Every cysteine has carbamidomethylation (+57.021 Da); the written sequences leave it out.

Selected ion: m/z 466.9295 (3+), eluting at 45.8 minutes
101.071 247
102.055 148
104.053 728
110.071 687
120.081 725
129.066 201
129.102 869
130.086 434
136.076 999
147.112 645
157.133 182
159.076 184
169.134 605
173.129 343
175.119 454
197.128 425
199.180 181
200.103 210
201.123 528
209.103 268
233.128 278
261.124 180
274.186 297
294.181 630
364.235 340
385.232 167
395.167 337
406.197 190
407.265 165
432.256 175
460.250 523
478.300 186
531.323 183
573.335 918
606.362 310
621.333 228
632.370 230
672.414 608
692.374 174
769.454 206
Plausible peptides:
1. IIHAADATGAAIFK [99%]
Formula: C64H103N17O18
Precursor mass error: -0.0 ppm
Explained intensity: 40%
Precursor neutral mass: 1397.767 Da
Marked peaks: [(147.112, "y1"), (294.181, "y2"), (407.265, "y3"), (478.300, "y4"), (606.362, "y6"), (364.235, "b3"), (621.333, "b6"), (692.374, "b7"), (129.102, "y1-H2O"), (130.086, "y1-NH3"), (199.180, "a2"), (200.103, "int. GAA"), (395.167, "int. HAAD"), (110.071, "imm. H"), (120.081, "imm. F")]

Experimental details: Protein cleavage by trypsin. The fragmentation method was HCD, and the measurements were made on Q Exactive.